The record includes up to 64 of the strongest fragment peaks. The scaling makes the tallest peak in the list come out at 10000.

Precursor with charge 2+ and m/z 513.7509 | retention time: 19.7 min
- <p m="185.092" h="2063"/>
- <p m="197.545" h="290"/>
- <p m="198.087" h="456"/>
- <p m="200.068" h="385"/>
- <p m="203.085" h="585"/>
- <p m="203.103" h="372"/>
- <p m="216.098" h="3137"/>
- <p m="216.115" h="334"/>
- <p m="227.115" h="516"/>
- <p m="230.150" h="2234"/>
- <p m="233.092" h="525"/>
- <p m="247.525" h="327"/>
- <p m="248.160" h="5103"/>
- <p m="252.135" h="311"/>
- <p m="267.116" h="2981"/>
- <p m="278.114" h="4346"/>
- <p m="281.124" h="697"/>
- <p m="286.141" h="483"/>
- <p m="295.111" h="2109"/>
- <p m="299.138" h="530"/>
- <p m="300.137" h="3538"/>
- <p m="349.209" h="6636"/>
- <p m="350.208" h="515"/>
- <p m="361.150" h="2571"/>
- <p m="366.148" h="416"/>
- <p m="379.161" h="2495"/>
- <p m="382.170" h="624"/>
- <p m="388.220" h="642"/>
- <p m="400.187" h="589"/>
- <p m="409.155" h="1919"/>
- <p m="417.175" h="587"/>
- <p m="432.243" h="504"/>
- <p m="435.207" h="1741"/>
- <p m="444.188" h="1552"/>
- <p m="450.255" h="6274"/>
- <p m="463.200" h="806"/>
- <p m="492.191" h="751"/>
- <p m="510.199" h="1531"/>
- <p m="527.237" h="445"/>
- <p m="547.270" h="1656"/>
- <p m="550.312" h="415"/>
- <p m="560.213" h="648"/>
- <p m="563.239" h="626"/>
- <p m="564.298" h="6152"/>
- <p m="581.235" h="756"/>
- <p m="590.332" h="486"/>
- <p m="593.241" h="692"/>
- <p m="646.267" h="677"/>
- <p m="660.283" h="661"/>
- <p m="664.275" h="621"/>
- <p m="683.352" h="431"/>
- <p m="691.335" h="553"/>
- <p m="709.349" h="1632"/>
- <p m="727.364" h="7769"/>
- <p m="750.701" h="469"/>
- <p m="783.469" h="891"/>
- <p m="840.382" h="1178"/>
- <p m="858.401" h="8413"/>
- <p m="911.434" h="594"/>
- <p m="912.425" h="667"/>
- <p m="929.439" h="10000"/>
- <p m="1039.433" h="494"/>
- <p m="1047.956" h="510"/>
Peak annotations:
248.16: y2
349.21: y3
450.26: y4
564.30: y5
727.36: y6
858.40: y7
929.44: y8
300.14: b3
463.20: b4
230.15: y2-H2O
432.24: y4-H2O
547.27: y5-NH3
709.35: y6-H2O
911.43: y8-H2O
560.21: b5-NH3
660.28: b6-H2O
435.21: a4
185.09: internal TT-H2O
198.09: internal NT-H2O
203.09: internal AM
203.10: internal TT
216.10: internal NT
267.12: internal MY-CO
278.11: internal YN
295.11: internal MY
361.15: internal YNT-H2O
366.15: internal AMY
379.16: internal YNT
409.16: internal MYN
510.20: internal MYNT
Peptide call: PAMYNTTTK (high)
Modified residues: none
Molecular formula: C44H71N11O15S
Theoretical neutral mass: 1025.4852 Da
Explained intensity: 82%
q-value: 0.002
Protein's organism: Leishmania mexicana
Neutral mass: 1025.487 Da
Residues the ladder does not order: T8-K9

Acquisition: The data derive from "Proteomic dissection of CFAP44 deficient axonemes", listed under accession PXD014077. The biological source of the sample is Leishmania mexicana MHOM/GT/2001/U1103. Recorded for this sample: strain: MHOM/GT/2001/U1103 Cas9 T7; material: flagellar skeletons (axonemes) of promastigotes; genotype: parental (Cas9 T7); extract: detergent- and salt-insoluble flagellar skeleton fraction. Digestion was done with trypsin. The instrument in this experiment was Q Exactive; ions were fragmented by HCD.